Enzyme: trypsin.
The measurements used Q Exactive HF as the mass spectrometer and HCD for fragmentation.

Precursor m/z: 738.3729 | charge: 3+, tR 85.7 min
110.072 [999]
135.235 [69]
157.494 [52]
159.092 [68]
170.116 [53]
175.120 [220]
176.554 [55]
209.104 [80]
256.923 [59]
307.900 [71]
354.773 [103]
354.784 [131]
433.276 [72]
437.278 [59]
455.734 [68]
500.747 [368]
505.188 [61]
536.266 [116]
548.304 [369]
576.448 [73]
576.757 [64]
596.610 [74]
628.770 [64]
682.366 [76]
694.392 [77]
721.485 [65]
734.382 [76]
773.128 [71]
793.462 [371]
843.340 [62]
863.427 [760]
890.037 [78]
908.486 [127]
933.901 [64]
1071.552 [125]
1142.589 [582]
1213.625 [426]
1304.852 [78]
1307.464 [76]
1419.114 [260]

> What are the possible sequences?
{"(+304.21)-QDWEHAAYDVSFATIR": "99%"}

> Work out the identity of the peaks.
y1 175.120
y6 694.392
y7 793.462
y8 908.486
y9 1071.552
y10 1142.589
y11 1213.625
b1 433.276
b2 548.304
b3 734.382
b4 863.427
b5++ 500.747
b6++ 536.266
internal HA 209.104
imm H 110.072
imm W 159.092

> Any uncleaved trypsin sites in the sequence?
The peptide contains none.

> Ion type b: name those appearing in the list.
b1, b2, b3, b4, b5 and b6.

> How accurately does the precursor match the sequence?
With a calculated m/z of 738.3697, the error comes to +4.3 ppm.